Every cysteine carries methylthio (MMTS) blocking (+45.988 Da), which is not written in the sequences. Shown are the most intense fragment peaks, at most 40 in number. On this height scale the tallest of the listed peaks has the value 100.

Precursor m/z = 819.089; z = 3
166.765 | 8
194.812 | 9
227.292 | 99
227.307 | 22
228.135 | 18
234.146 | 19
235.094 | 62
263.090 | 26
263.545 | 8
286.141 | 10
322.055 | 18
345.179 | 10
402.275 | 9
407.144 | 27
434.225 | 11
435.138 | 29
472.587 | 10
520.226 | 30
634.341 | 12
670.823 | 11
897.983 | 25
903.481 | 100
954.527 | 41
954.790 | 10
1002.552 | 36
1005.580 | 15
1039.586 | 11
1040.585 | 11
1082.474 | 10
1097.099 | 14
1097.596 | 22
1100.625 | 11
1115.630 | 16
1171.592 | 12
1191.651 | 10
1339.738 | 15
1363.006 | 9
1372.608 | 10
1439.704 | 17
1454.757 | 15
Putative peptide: ICDGILNLLDSHLVPTASLAESK
Probability correct: 99%
Calculated mass: 2454.2498 Da | Intensity explained: 65% | Cleavages seen: 14 of 22 | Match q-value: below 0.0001 | Protein: 14-3-3-like protein GF14 nu (GRF7, Q96300) | Location: 99-121 | Precursor neutral mass: 2454.245 Da | Order taken from the database: N7-L9, S11-H12, P15-A17, S18-L19, A20-E21, S22-K23
Annotation:
ion	m/z
y2 +SK	234.146
y4 +AE	434.225
y6 +SL	634.341
y9 +PTA	903.481
y10 +V	1002.552
y11 +L	1115.630
y13 +SH	1339.738
y14 +D	1454.757
y17^2+ +NLL	897.983
y18^2+ +L	954.527
y20^2+ +GI	1039.586
y21^2+ +D	1097.099
y22^2+ +C	1171.592
b2 +IC	263.090
b4 +DG	435.138
b12^2+	670.823
y3-18	345.179
a2	235.094
a4	407.144
int. LN	228.135
int. DGI	286.141
int. CDG	322.055
y21^2+ isotope	1097.596

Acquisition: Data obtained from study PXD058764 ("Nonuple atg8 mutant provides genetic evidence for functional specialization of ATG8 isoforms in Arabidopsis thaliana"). This sample is of Arabidopsis thaliana origin. Sample conditions: strain: Col-0; material: seedlings, 7-day-old; extract: streptavidin pull-down of biotinylated proteins, on-bead trypsin digest. Digest: trypsin. Which instrument and fragmentation? Orbitrap Exploris 480 and HCD.